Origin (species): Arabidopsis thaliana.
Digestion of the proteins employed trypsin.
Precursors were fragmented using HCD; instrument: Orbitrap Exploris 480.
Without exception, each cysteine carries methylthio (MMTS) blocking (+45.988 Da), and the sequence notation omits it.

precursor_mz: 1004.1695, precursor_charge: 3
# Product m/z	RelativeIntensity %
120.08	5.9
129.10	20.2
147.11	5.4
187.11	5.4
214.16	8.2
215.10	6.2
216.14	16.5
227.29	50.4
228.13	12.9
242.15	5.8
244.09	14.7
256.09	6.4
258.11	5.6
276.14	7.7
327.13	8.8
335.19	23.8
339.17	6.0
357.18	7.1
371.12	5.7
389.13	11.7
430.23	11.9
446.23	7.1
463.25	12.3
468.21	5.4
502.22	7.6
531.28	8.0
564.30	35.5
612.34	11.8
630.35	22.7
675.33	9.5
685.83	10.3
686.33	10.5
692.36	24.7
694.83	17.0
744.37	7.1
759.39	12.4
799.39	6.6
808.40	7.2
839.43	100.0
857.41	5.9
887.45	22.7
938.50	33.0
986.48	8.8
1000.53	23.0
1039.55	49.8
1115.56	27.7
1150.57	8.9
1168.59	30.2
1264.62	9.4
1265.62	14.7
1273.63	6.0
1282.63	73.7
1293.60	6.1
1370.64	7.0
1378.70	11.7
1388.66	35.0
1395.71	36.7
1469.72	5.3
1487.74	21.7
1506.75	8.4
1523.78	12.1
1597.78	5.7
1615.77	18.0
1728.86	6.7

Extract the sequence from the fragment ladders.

Neutral precursor mass: 3009.487 Da, from m/z 1004.1695 at charge 3+.

y series, C-terminal residue first, counted from water plus a proton (19.018):
y1 147.11: +128.09 = K
y3 335.19: +188.08 = perhaps G + M, or S + T (order unknown)
y4 463.25: +128.06 = Q
y5 564.30: +101.05 = T
y6 692.36: +128.06 = Q
y7 839.43: +147.07 = F
y8 938.50: +99.07 = V
y9 1039.55: +101.05 = T
y10 1168.59: +129.04 = E
y11 1282.63: +114.04 = N
y12 1395.71: +113.08 = L/I
y13 1523.78: +128.07 = Q
From: last y ion; to: whole peptide (MH+); difference: 1486.71 = a stretch that the mass alone does not identify

The b ions, taken from the N-terminus, build up from a proton (1.007):
b2 216.14: +215.13 = perhaps K + S (order unknown)
b4 430.23: +214.09 = perhaps D + V (order unknown)
b5 531.28: +101.05 = T
b6 630.35: +99.07 = V
b7 759.39: +129.04 = E
b8 887.45: +128.06 = Q
b9 1000.53: +113.08 = L/I
b10 1115.56: +115.03 = D
b12 1273.63: +158.07 = perhaps A + S, or G + T (order unknown)
b13 1388.66: +115.03 = D
b14 1487.74: +99.08 = V
b 1728.86: +241.12 = a stretch that the mass alone does not identify

These steps get as far as [215.13 Da][214.09 Da]TVEQLD[158.07 Da]DVQLNETVFQTQ[188.08 Da]K, leaving the gaps open. Each L may be isoleucine.

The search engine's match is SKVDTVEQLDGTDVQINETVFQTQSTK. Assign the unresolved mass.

215.13: SK, 215.127 by calculation
214.09: VD, 214.095 by calculation
158.07: GT, 158.069 by calculation
188.08: ST, 188.080 by calculation
Its calculated mass is 3009.478 Da, and the precursor gives 3009.487.

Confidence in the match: 99%
Identified fragments: F immonium = 120.08, y1-18 = 129.10, y1 = 147.11, internal VD-28 = 187.11, internal QL-28 = 214.16, internal VD = 215.10, b2 = 216.14, internal VQ = 228.13, internal QL = 242.15, internal NE = 244.09, internal EQ = 258.11, internal FQ = 276.14, y3 = 335.19, internal VEQ-18 = 339.17, internal VEQ = 357.18, internal DGTD = 389.13, b4 = 430.23, y4-17 = 446.23, y4 = 463.25, b5 = 531.28, y5 = 564.30, b6-18 = 612.34, b6 = 630.35, y6-17 = 675.33, b13-18(2+) = 685.83, b13-18(2+) isotope = 686.33, y6 = 692.36, b13(2+) = 694.83, b14(2+) = 744.37, b7 = 759.39, b15-18(2+) = 799.39, b15(2+) = 808.40, y7 = 839.43, b8 = 887.45, y8 = 938.50, b18(2+) = 986.48, b9 = 1000.53, y9 = 1039.55, b10 = 1115.56, y10-18 = 1150.57, y10 = 1168.59, y11-18 = 1264.62, b12 = 1273.63, y11 = 1282.63, b13-18 = 1370.64, y12-17 = 1378.70, b13 = 1388.66, y12 = 1395.71, b14-18 = 1469.72, b14 = 1487.74, y13-17 = 1506.75, y13 = 1523.78, b15-18 = 1597.78, b16 = 1728.86